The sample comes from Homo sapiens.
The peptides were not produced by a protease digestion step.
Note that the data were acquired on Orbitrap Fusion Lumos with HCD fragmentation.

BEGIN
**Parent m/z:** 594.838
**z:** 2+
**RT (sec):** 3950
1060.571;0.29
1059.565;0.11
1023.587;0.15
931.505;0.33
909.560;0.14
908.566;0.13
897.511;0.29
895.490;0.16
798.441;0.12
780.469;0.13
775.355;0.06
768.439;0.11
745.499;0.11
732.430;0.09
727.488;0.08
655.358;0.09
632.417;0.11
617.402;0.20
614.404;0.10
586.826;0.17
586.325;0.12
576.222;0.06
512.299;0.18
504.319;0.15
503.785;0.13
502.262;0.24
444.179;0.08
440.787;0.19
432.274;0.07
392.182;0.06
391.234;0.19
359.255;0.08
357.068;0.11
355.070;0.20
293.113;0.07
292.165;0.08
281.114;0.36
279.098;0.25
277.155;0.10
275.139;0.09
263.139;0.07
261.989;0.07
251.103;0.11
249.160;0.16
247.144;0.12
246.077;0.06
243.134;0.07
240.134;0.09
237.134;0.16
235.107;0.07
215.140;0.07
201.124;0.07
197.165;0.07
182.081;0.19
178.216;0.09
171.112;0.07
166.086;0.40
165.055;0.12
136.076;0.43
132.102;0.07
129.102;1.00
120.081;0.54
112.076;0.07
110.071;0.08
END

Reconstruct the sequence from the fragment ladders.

The precursor appears at m/z 594.838 with charge 2+; its neutral mass is 1187.661 Da.

Series: y; read from: C-terminus; start: water plus a proton (19.018):
y1 166.086: +147.068 = F
y2 281.114: +115.028 = D
y3 444.179: +163.065 = Y
y 798.441: +354.262 = a gap (residues unknown)
y 897.511: +99.070 = V
y 1060.571: +163.060 = Y
Remaining mass between the last y ion and MH+: 128.10 = K

b series, N-terminal end first, starting from the mass of a proton (1.007):
b2 292.165: +291.158 = maybe K + Y; order not shown
b3 391.234: +99.069 = V
b5 632.417: +241.183 = maybe K + L/I; order not shown
b6 745.499: +113.082 = L/I
b7 908.566: +163.067 = Y
b8 1023.587: +115.021 = D
Gap from the last b ion to MH+ - H2O: 147.07 = F

Sequence with mass gaps: KYV[241.183]LYDF. L is written for L/I.

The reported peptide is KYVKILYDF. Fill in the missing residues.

KI weighs 241.179, for the gap of 241.183.
Its calculated mass is 1187.659 Da, and the precursor gives 1187.661.

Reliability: near certain, 99%
Fragment matches: Imm-F at 120.081; Imm-Y at 136.076; y1 at 166.086; y2 at 281.114; y8 at 1060.571; y7 at 897.511; b3 at 391.234; b8 2+ at 512.299; precursor-NH3 2+ isotope at 586.826; internal YVKI at 504.319; b8 at 1023.587; b7 at 908.566; b8-NH3 2+ at 503.785; precursor-NH3 2+ at 586.325; y6 at 798.441; b6 at 745.499; b5 at 632.417; b5-H2O at 614.404; b2-NH3 at 275.139; b6-H2O at 727.488; y3 at 444.179; b2 at 292.165; internal LYD at 392.182